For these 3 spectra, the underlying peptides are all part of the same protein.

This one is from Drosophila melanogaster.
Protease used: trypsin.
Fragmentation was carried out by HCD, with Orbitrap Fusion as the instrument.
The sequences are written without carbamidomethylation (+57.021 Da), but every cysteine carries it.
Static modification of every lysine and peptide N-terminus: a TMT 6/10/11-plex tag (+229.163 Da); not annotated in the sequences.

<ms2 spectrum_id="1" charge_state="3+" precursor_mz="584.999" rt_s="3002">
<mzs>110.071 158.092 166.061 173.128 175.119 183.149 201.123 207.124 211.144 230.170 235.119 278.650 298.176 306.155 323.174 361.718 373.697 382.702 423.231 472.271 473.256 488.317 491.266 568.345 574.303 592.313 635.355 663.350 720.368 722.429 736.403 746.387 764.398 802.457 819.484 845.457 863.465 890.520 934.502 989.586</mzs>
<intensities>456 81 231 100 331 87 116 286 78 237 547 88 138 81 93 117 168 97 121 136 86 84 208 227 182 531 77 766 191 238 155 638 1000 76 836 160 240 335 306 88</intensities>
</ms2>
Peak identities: {"175.119": "y1 +R", "488.317": "y4 +LSL", "722.429": "y6 +HP", "361.718": "y6++", "819.484": "y7 +P", "890.520": "y8 +A", "989.586": "y9 +V", "491.266": "b3 +SSS", "592.313": "b4 +T", "663.350": "b5 +A", "764.398": "b6 +T", "863.465": "b7 +V", "934.502": "b8 +A", "158.092": "y1-NH3", "568.345": "y5-NH3", "802.457": "y7-NH3", "473.256": "b3-H2O", "574.303": "b4-H2O", "746.387": "b6-H2O", "845.457": "b7-H2O", "635.355": "a5", "736.403": "a6", "173.128": "internal TV-CO", "183.149": "internal PL-CO", "201.123": "internal TV", "207.124": "internal PH-CO", "211.144": "internal PL", "235.119": "internal PH", "298.176": "internal PLS", "306.155": "internal APH", "110.071": "H immonium", "230.170": "tag ion"}
What it could be: {"SSSTATVAPHPLSLR": 0.99}

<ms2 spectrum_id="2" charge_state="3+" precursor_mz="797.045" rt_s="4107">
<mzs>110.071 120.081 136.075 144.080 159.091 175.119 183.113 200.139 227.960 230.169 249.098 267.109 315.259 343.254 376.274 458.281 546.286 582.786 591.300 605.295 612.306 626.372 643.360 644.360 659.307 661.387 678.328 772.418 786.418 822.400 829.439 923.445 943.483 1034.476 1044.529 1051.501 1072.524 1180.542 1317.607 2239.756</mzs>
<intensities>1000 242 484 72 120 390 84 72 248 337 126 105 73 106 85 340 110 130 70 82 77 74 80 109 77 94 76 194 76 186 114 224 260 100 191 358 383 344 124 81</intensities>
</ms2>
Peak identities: {"175.119": "y1 +R", "546.286": "y4 +ELE", "822.400": "y6 +FE", "923.445": "y7 +T", "1051.501": "y8 +Q", "1180.542": "y9 +E", "1317.607": "y10 +H", "659.307": "y10++", "343.254": "b1 +L", "458.281": "b2 +D", "644.360": "b3 +W", "772.418": "b4 +Q", "829.439": "b5 +G", "943.483": "b6 +N", "1072.524": "b7 +E", "605.295": "b8++ +H", "1034.476": "y8-NH3", "315.259": "a1", "1044.529": "a7", "249.098": "internal EH-H2O", "267.109": "internal EH", "110.071": "H immonium", "120.081": "F immonium", "159.091": "W immonium", "230.169": "tag ion"}
What it could be: {"LDWQGNEHEQTFEELER": 0.99}

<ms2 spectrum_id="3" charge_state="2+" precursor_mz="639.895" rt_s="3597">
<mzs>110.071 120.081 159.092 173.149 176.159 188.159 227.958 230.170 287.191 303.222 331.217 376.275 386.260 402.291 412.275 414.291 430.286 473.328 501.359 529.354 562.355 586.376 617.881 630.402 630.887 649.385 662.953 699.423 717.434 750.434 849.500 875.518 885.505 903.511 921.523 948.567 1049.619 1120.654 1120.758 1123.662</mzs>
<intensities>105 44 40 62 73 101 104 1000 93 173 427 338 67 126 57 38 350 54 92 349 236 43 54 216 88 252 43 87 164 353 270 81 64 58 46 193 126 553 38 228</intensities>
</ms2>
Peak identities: {"376.275": "y1 +K", "562.355": "y2 +W", "649.385": "y3 +S", "750.434": "y4 +T", "849.500": "y5 +V", "948.567": "y6 +V", "331.217": "b1 +T", "430.286": "b2 +V", "529.354": "b3 +V", "630.402": "b4 +T", "717.434": "b5 +S", "903.511": "b6 +W", "412.275": "b2-H2O", "699.423": "b5-H2O", "885.505": "b6-H2O", "303.222": "a1", "402.291": "a2", "501.359": "a3", "875.518": "a6", "630.887": "prec-H2O++", "159.092": "W immonium", "230.170": "tag ion"}
What it could be: {"TVVTSWK": 0.99}

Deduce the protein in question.
BRWD3 (BRWD3, Q9VC96).